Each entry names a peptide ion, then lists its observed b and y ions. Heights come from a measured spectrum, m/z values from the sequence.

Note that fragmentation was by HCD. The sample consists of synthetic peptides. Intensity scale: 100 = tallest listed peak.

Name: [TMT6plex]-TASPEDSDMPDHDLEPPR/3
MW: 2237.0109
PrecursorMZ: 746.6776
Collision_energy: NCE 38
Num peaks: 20
175.119 24 y1
272.172 6 y2
331.218 11 b1
369.224 100 y3
402.255 19 b2
432.222 26 y7++
489.287 87 b3
489.736 7 y8++
498.267 6 y4
538.262 17 y9++
611.351 38 y5
715.382 37 b5
726.378 32 y6
814.341 16 b13++
830.409 32 b6
863.437 36 y7
978.464 18 y8
1032.468 79 b8
1075.517 40 y9
1163.509 10 b9

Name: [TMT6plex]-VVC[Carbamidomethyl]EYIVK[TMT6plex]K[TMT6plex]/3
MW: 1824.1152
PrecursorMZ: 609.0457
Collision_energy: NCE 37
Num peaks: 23
329.239 96 b1
367.270 15 y2++
376.276 64 y1
416.805 27 y3++
428.307 47 b2
473.347 20 y4++
554.878 42 y5++
588.338 19 b3
619.400 15 y6++
699.415 59 y7++
717.380 40 b4
725.431 21 b8++
733.534 29 y2
748.949 100 y8++
832.602 28 y3
880.444 31 b5
945.686 12 y4
993.528 18 b6
1092.596 11 b7
1108.749 7 y5
1237.792 4 y6
1397.823 4 y7
1496.891 2 y8

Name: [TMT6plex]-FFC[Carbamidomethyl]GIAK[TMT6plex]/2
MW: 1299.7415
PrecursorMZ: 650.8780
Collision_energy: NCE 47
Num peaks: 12
376.276 53 y1
377.239 100 b1
447.313 64 y2
524.307 34 b2
560.397 9 y3
617.418 24 y4
684.338 34 b3
741.359 48 b4
777.449 15 y5
854.443 11 b5
924.517 15 y6
925.480 10 b6

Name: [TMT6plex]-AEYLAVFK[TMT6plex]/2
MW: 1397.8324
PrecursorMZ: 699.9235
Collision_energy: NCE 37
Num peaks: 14
301.207 54 b1
376.276 77 y1
430.250 100 b2
523.344 84 y2
593.313 71 b3
622.413 40 y3
693.450 55 y4
706.397 58 b4
777.434 63 b5
806.534 20 y5
876.503 33 b6
969.597 9 y6
1023.571 4 b7
1098.640 2 y7

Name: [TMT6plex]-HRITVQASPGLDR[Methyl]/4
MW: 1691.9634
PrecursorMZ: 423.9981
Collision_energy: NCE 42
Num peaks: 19
189.135 75 y1
246.492 3 b4+++
262.169 20 b2++
286.164 14 y5++
304.162 10 y2
318.711 3 b3++
367.229 9 b1
369.235 50 b4++
417.246 11 y3
418.769 41 b5++
474.267 72 y4
482.798 100 b6++
518.317 10 b7++
523.330 3 b2
561.833 4 b8++
571.320 63 y5
737.462 6 b4
836.530 8 b5
964.589 5 b6